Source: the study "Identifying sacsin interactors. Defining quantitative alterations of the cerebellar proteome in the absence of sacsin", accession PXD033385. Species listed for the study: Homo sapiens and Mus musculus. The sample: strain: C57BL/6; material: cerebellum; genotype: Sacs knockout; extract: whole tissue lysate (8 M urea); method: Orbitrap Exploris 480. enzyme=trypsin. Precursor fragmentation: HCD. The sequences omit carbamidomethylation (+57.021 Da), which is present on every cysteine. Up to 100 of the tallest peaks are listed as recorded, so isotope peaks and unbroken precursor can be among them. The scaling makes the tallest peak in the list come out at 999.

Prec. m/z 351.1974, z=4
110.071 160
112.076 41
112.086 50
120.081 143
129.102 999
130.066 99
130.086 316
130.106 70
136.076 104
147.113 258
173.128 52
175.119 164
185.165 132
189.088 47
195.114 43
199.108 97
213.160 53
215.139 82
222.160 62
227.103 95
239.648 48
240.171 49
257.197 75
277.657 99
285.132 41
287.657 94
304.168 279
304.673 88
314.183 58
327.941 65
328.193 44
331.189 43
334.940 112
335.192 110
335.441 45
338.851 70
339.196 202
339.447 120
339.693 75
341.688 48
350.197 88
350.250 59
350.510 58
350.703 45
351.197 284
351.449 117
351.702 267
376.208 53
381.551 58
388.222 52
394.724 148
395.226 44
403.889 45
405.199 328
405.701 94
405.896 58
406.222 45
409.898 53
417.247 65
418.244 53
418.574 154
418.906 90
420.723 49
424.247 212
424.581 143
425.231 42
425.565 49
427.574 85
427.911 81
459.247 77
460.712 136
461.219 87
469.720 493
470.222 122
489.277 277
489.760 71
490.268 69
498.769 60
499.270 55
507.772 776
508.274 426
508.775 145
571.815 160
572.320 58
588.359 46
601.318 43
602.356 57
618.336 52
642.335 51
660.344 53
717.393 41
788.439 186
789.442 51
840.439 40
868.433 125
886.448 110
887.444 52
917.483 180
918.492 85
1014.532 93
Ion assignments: 112.086 imm. R-NH3; 129.102 y1-H2O; 130.066 y2-NH3^2; 130.086 b3^3; 130.106 y1-H2O M+1; 147.113 y1; 314.183 b8^3; 338.851 y8^3; 351.197 p^4; 351.449 p^4 M+1; 376.208 b9^3; 381.551 y9^3; 394.724 y6^2; 395.226 y6^2 M+1; 424.247 y10^3; 424.581 y10^3 M+1; 459.247 y7^2; 498.769 y8-H2O^2; 499.270 y8-H2O^2 M+1; 507.772 y8^2; 508.274 y8^2 M+1; 508.775 y8^2 M+2; 571.815 y9^2; 572.320 y9^2 M+1; 601.318 y4-NH3; 618.336 y4; 717.393 y5; 788.439 y6; 789.442 y6 M+1; 917.483 y7; 918.492 y7 M+1; 1014.532 y8
Match: MKKPEAVRWEK (almost certain)
Modifications: none
Molecular formula: C63H104N18O16S
Mass error: +0.5 ppm
Intensity explained: 45%
Bond coverage: 10 of 10
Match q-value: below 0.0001
Order not fixed by the main ion series: none